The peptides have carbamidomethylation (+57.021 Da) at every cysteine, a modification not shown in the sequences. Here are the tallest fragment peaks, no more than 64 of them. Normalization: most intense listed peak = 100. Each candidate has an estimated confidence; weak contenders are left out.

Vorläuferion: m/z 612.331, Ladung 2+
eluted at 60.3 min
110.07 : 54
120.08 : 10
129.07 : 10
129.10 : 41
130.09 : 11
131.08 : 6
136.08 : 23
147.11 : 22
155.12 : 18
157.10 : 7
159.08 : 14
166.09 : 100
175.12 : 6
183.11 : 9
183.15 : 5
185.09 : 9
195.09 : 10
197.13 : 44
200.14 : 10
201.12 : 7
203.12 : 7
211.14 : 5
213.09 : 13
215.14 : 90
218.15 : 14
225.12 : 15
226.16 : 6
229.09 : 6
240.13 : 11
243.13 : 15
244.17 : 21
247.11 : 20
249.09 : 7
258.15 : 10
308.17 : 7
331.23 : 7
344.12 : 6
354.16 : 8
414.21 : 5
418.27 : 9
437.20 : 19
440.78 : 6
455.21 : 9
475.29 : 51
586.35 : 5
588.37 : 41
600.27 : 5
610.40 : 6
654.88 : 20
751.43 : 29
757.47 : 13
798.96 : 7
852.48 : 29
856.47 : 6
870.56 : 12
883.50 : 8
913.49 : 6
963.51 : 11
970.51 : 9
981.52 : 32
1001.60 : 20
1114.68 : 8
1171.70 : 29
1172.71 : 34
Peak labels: 147.11: y1 +K, 218.15: y2 +A, 331.23: y3 +L, 418.27: y4 +S, 475.29: y5 +G, 588.37: y6 +L, 751.43: y7 +Y, 852.48: y8 +T, 981.52: y9 +E, 243.13: b2 +EI, 129.10: y1-H2O, 130.09: y1-NH3, 200.14: y2-H2O, 201.12: y2-NH3, 963.51: y9-H2O, 225.12: b2-H2O, 354.16: b3-H2O, 455.21: b4-H2O, 215.14: a2, 240.13: int LGS-H2O, 258.15: int LGS, 136.08: imm Y
Match: EIETYLGSLAK, 0.99
Mods: none
Chemical formula: C55H90N12O19
Matched intensity: 45%
Bond coverage: 9 of 10
Probably co-isolated: VM[+15.9949]TGVNNDSTVHGIMLFRPLPK (4+), giving 244.17: y2, 247.11: b2, 610.40: y5, 757.47: y6, 870.56: y7, 1001.60: y8, 1114.68: y9, 1171.70: y10

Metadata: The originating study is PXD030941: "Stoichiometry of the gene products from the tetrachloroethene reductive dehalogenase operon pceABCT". This one is from Dehalobacter restrictus. The peptides result from digestion with trypsin. Instrument and fragmentation method: Orbitrap Exploris 480, HCD.